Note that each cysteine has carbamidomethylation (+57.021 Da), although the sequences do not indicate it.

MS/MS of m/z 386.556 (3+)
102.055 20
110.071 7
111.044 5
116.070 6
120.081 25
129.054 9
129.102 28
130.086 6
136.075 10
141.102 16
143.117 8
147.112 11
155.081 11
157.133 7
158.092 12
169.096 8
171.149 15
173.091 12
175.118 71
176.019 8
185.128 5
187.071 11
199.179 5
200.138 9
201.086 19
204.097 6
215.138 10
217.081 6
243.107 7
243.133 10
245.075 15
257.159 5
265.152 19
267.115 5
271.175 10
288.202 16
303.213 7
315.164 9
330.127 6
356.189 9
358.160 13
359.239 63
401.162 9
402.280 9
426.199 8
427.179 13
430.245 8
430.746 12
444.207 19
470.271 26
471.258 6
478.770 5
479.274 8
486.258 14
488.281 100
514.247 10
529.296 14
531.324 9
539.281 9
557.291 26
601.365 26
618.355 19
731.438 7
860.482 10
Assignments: 175.118 y1 +R, 288.202 y2 +I, 359.239 y3 +A, 488.281 y4 +E, 601.365 y5 +L, 200.138 b2 +AK, 315.164 b3 +D, 444.207 b4 +E, 557.291 b5 +I, 158.092 y1-NH3, 271.175 y2-NH3, 470.271 y4-H2O, 471.258 y4-NH3, 426.199 b4-H2O, 427.179 b4-NH3, 539.281 b5-H2O, 529.296 a5, 157.133 internal-AI-CO, 173.091 internal-EA-CO, 185.128 internal-AI, 201.086 internal-EA, 215.138 internal-EI-CO, 217.081 internal-DE-CO, 243.133 internal-EI, 245.075 internal-DE, 358.160 internal-DEI, 486.258 internal-KDEI, 102.055 imm(E)
Suggested sequence: AKDEILEAIR, probability 98%
Calculated monoisotopic mass: 1156.6452 Da; Protein: Protein VASP homolog (vasp, Q5TJ65); Residues: 367-376; Protein's organism: Dictyostelium discoideum

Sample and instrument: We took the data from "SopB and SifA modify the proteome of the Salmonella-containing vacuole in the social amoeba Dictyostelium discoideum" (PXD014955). The study covers Dictyostelium discoideum and Salmonella enterica subsp. enterica serovar Typhimurium str. 14028S. Sample details: fraction: gel slice 6. Peptides were produced with trypsin as the protease. Mass spectrometer: Q Exactive. Fragmentation method: HCD.